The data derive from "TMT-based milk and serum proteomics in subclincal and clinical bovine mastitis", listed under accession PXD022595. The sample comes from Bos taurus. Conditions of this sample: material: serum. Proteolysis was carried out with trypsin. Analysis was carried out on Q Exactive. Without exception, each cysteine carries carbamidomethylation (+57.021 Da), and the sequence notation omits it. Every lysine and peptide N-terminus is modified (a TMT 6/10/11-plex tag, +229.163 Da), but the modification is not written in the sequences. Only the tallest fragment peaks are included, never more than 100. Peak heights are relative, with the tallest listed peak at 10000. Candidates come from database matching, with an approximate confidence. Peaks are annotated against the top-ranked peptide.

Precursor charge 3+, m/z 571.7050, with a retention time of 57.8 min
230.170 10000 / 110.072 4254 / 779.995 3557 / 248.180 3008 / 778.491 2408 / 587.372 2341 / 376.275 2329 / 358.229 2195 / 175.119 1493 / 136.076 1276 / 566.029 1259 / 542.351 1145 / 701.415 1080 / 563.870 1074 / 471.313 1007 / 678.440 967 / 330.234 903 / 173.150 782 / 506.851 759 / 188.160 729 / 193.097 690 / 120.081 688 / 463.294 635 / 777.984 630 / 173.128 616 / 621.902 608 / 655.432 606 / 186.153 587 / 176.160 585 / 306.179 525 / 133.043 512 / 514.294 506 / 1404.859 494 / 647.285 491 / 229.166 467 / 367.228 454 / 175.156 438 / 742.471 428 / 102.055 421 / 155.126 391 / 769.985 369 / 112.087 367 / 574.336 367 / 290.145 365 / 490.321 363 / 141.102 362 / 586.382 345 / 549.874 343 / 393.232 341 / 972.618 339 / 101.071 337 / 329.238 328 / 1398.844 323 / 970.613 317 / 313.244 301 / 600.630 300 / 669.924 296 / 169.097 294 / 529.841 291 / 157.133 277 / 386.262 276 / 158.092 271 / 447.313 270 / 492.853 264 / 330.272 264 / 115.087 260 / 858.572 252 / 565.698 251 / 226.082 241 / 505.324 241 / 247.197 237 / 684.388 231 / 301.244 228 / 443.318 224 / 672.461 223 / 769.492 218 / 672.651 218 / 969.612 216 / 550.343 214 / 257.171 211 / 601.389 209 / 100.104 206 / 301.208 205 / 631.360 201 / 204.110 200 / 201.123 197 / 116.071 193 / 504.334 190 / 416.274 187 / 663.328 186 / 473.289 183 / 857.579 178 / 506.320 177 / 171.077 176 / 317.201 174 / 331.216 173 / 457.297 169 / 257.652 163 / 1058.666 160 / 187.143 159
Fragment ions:
- 376.275: y1 +K
- 490.321: y2 +N
- 587.372: y3 +P
- 701.415: y4 +N
- 1058.666: y5 +K
- 529.841: y5++
- 586.382: y6++ +L
- 621.902: y7++ +A
- 678.440: y8++ +L
- 358.229: b1 +Q
- 471.313: b2 +L
- 542.351: b3 +A
- 655.432: b4 +L
- 506.851: b5++ +K
- 563.870: b6++ +N
- 473.289: y2-NH3
- 684.388: y4-NH3
- 669.924: y8-NH3++
- 330.234: a1
- 443.318: a2
- 565.698: precursor-H2O+++
- 566.029: precursor-NH3+++
- 101.071: Q immonium
- 230.170: tag ion
What it could be: {"QLALKNPNK": "99%"}
Modified residues: only the fixed ones
Theoretical neutral mass: 1712.0917 Da
Precursor mass error: +0.8 ppm
Matched intensity: 42%
Bonds covered: 8 of 8
Measured neutral mass: 1712.093 Da